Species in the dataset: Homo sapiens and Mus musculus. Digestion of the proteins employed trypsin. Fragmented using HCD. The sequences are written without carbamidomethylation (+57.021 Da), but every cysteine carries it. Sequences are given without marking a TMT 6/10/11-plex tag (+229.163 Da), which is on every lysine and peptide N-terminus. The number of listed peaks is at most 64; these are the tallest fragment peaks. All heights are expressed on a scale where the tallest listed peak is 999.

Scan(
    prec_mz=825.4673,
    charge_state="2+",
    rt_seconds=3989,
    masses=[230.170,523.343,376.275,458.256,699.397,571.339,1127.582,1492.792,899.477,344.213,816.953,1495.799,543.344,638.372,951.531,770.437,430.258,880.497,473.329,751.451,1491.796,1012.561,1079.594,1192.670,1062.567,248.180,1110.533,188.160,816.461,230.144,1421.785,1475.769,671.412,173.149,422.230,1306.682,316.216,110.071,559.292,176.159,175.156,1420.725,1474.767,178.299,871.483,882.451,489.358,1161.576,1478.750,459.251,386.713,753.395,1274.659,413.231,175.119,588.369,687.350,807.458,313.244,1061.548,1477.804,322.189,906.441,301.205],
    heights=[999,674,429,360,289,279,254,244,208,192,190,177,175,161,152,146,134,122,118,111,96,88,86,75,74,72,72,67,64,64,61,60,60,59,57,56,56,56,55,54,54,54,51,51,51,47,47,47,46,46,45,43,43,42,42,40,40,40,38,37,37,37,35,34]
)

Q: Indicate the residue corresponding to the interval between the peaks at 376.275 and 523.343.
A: The gap amounts to 147.068; the matching residue is phenylalanine (F) at residue mass 147.068.

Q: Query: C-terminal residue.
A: K, lysine.

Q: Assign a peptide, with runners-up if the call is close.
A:
1. NNLQAELDFK, 99%

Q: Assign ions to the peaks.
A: 376.28 -> y_1, 523.34 -> y_2, 638.37 -> y_3, 751.45 -> y_4, 880.50 -> y_5, 951.53 -> y_6, 1079.59 -> y_7, 1192.67 -> y_8, 344.21 -> b_1, 458.26 -> b_2, 571.34 -> b_3, 699.40 -> b_4, 770.44 -> b_5, 899.48 -> b_6, 1012.56 -> b_7, 1127.58 -> b_8, 1274.66 -> b_9, 1062.57 -> y_7-NH3, 882.45 -> b_6-NH3, 316.22 -> a_1, 430.26 -> a_2, 543.34 -> a_3, 871.48 -> a_6, 816.46 -> p-H2O²⁺, 816.95 -> p-NH3²⁺, 230.17 -> tag ion

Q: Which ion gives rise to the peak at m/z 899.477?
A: What appears at m/z 899.477 is b_6, namely the first 6 residues (NNLQAE), charge 1+.

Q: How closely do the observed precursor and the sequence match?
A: The calculated value is m/z 825.4668, and the resulting error is +0.6 ppm.